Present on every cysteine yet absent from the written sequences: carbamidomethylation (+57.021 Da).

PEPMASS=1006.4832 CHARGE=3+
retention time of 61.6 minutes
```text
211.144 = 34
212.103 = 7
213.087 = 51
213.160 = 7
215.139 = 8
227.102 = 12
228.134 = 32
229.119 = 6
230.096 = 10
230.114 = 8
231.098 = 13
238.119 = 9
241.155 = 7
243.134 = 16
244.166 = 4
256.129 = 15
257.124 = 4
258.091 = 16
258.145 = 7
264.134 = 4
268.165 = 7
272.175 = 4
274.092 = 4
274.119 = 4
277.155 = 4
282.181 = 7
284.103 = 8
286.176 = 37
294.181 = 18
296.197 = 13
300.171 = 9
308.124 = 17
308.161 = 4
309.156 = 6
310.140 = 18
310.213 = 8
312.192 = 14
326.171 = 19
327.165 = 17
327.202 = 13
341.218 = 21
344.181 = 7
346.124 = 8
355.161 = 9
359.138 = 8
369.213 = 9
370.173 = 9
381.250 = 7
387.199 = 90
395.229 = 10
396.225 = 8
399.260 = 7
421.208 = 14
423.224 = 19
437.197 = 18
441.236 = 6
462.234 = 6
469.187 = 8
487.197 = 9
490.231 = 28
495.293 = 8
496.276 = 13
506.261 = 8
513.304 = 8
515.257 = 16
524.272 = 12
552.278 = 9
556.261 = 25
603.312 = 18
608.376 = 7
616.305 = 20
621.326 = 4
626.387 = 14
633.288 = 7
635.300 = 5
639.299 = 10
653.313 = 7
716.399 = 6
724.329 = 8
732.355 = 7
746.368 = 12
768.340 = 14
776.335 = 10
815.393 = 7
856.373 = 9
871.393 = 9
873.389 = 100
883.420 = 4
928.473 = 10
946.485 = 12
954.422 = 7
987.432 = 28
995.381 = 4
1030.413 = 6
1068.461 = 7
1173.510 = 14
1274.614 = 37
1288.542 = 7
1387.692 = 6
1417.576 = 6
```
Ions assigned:
387.199: y3
515.257: y4
616.305: y5
776.335: y6
873.389: y7
437.197: y7²⁺
987.432: y8
1173.510: y9
1288.542: y10
1417.576: y11
621.326: b6
370.173: y3-NH3
296.197: b3-H2O
603.312: b6-H2O
716.399: b7-H2O
946.485: b9-H2O
258.145: internal-ISG
294.181: internal-TIP-H2O
308.124: internal-SGY
309.156: internal-TQP-H2O
310.140: internal-PDP
312.192: internal-TIP
326.171: internal-IPD
327.165: internal-TQP
344.181: internal-LET
346.124: internal-TED
359.138: internal-PCT
421.208: internal-ISGY
423.224: internal-IPDP
441.236: internal-ETIP
487.197: internal-PCTQ
524.272: internal-PDPLT
556.261: internal-PLTED
653.313: internal-PDPLTE
Shortlist:
- LSISGYLETIPDPLTEDWNPCTQPDR: good
Modified residues: only the fixed ones | Order not shown by the fragments: L1-Y6, L7-T15, P24-R26

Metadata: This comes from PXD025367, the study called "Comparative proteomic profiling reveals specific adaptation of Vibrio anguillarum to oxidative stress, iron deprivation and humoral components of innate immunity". Cultures in LB with 2% salt (LBs20) at 25°C harvested at several OD600 values or grown in M9va with salmon serum; pellet and secretome separated, bead homogenization, TCA precipitation, trypsin digestion, nanoLC-MS/MS on Ultimate 3000 with Q Exactive. Proteolysis was carried out with trypsin. Acquisition details: instrument Q Exactive, fragmentation HCD.